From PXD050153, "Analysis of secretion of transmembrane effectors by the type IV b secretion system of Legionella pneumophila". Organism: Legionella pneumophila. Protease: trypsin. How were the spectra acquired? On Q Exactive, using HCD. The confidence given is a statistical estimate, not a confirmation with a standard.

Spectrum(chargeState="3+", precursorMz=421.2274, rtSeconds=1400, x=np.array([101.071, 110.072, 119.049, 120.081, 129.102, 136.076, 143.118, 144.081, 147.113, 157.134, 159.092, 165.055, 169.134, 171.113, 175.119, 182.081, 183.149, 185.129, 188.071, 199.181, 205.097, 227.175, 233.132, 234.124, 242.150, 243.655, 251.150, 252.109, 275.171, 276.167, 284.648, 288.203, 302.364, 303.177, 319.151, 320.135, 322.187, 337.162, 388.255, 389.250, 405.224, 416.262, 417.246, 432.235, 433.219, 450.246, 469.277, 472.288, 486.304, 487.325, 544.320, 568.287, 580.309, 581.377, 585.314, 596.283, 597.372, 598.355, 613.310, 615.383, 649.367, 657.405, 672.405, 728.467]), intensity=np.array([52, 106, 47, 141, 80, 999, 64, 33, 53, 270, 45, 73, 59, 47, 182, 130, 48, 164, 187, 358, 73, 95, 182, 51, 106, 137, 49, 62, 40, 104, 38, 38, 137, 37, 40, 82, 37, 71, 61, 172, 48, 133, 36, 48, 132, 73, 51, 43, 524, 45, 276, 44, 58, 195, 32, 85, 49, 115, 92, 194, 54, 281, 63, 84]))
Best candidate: QAHLYYPLTR (confident)
Formula: C59H88N16O15
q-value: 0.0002
Peptide ends: one end was not made by the enzyme
Order taken from the database: Q1-H3
Annotated peaks: 175.12 -> y1 | 276.17 -> y2 | 389.25 -> y3 | 486.30 -> y4 | 243.66 -> y4²⁺ | 649.37 -> y5 | 337.16 -> b3 | 450.25 -> b4 | 613.31 -> b5 | 469.28 -> y4-NH3 | 319.15 -> b3-H2O | 320.14 -> b3-NH3 | 432.24 -> b4-H2O | 433.22 -> b4-NH3 | 596.28 -> b5-NH3 | 101.07 -> a1 | 585.31 -> a5 | 251.15 -> int(HL) | 322.19 -> int(AHL) | 110.07 -> immonium H | 136.08 -> immonium Y